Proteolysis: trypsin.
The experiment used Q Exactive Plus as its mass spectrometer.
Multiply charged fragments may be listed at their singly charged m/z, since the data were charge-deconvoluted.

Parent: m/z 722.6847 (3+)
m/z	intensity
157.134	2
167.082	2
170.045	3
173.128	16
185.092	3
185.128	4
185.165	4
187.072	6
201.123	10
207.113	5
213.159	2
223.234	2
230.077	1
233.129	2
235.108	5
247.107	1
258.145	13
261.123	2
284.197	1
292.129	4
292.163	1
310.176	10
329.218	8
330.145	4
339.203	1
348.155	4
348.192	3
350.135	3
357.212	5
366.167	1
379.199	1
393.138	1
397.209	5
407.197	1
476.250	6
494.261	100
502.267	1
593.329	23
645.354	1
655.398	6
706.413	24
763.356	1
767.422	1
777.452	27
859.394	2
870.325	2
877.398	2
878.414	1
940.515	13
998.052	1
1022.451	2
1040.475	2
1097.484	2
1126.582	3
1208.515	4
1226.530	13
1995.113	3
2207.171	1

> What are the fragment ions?
157.134 -> AL-CO internal; 167.082 -> PS-H2O internal; 173.128 -> a2; 185.092 -> PS internal; 185.128 -> AL internal; 185.165 -> LV-CO internal; 187.072 -> GE internal; 201.123 -> b2; 207.113 -> YA-CO internal; 213.159 -> LV internal; 230.077 -> DGG internal; 235.108 -> YA internal; 258.145 -> b3; 284.197 -> ALV internal; 292.129 -> YQ internal; 292.163 -> y2-H2O; 310.176 -> y2; 329.218 -> a4; 330.145 -> PSY-H2O internal; 339.203 -> b4-H2O; 348.155 -> PSY internal; 348.192 -> YAL internal; 350.135 -> YGE internal; 357.212 -> b4; 379.199 -> y3-H2O; 393.138 -> DGGY internal; 397.209 -> y3; 476.250 -> y4-H2O; 494.261 -> y4; 502.267 -> b5-H2O; 593.329 -> y5; 706.413 -> y6; 763.356 -> b7; 777.452 -> y7; 859.394 -> b9-H2O; 877.398 -> b9; 940.515 -> y8; 1022.451 -> b10-H2O; 1040.475 -> b10; 1097.484 -> b11; 1126.582 -> y10; 1208.515 -> b12-H2O; 1226.530 -> b12

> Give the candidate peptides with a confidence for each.
SLGVYQDGGYGEYALVPSYK - 0.99

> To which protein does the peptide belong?
NAD-dependent alcohol dehydrogenase (adh2, A0A060HK42), residues 124 to 143.

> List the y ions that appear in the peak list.
y2, y3, y4, y5, y6, y7, y8 and y10.

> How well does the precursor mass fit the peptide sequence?
From the calculated m/z, 722.6845, an error of +0.3 ppm follows.